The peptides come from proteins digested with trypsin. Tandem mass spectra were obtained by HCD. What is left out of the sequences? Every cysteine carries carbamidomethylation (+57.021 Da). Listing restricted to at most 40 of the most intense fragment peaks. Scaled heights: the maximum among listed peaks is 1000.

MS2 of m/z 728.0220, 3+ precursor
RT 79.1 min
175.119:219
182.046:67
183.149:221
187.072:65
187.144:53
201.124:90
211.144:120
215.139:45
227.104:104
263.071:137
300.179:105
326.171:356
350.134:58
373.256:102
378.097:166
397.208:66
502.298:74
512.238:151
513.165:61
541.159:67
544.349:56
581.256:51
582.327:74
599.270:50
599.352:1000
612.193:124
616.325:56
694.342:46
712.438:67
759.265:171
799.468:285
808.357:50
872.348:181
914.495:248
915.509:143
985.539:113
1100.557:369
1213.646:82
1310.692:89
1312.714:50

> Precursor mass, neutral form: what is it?
2181.044 Da, obtained as 3 × (m/z − 1.00728).

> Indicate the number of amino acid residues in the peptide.
19 residues long.

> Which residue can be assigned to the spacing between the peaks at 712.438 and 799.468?
That is a gap of 87.030, so it matches serine (S) (residue mass 87.032).

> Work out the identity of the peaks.
175.119 -> y_1 +R, 373.256 -> y_3 +VV, 502.298 -> y_4 +E, 599.352 -> y_5 +P, 300.179 -> y_5(2+), 712.438 -> y_6 +I, 799.468 -> y_7 +S, 914.495 -> y_8 +D, 985.539 -> y_9 +A, 1100.557 -> y_10 +D, 1213.646 -> y_11 +I, 1310.692 -> y_12 +P, 263.071 -> b_2 +DM(ox), 378.097 -> b_3 +D, 541.159 -> b_4 +Y, 612.193 -> b_5 +A, 759.265 -> b_6 +F, 872.348 -> b_7 +L, 582.327 -> y_5-NH3, 808.357 -> b_7-CH4SO, 513.165 -> a_4, 183.149 -> internal LP-CO, 187.072 -> internal DA, 201.124 -> internal SI, 211.144 -> internal LP, 227.104 -> internal PE, 326.171 -> internal PID, 350.134 -> internal DYA, 397.208 -> internal PIDA, 512.238 -> internal PIDAD, 599.270 -> internal PIDADS

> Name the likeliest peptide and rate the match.
  DM(ox)DYAFLPIDADSIPEVVR, 99%

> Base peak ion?
The ion y_5 accounts for m/z 599.352: the last 5 residues (PEVVR), charge 1+.

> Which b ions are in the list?
b2, b3, b4, b5, b6 and b7.